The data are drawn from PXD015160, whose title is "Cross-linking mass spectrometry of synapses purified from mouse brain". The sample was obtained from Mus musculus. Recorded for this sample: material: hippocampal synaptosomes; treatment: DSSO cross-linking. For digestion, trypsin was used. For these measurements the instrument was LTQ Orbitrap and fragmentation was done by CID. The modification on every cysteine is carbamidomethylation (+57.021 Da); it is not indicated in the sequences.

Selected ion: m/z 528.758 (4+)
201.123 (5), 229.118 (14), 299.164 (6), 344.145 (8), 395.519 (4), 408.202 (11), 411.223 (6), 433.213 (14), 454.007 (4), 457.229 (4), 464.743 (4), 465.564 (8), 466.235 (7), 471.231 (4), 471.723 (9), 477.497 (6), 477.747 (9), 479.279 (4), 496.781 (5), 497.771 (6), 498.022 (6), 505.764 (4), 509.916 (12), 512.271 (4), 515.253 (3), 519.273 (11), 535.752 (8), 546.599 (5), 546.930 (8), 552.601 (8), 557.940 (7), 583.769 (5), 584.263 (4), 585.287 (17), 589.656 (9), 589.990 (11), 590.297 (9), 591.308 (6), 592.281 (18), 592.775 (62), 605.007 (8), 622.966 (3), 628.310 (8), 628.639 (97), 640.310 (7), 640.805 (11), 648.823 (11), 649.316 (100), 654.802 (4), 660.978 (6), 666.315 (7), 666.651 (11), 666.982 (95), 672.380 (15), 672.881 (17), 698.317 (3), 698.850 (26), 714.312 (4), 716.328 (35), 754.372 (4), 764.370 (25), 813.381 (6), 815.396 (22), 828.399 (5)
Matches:
  IDDLQMVLNQTEDHRQ[+0.9840]R (likely)
  IDDLQMVLNQ[+0.9840]TEDHRQR (long shot)
The fragments leave the site open.
Protein's organism: Mus musculus | Observed mass: 2111.003 Da
Interpreted peaks, assuming the first: 201.123 [a2]; 229.118 [b2]; 299.164 [y4^2+]; 344.145 [b3]; 395.519 [y9^3+]; 433.213 [y10^3+]; 457.229 [b4]; 466.235 [y11^3+]; 471.723 [y7^2+]; 509.916 [y12^3+]; 535.752 [y8^2+]; 552.601 [y13^3+]; 583.769 [y9-H2O^2+]; 584.263 [y9-NH3^2+]; 585.287 [b5]; 590.297 [y14^3+]; 592.775 [y9^2+]; 628.639 [y15^3+]; 640.310 [y10-H2O^2+]; 640.805 [y10-NH3^2+]; 649.316 [y10^2+]; 666.982 [y16^3+]; 698.317 [b6-H2O]; 698.850 [y11^2+]; 716.328 [b6]; 764.370 [y12^2+]; 815.396 [b7]; 828.399 [y13^2+]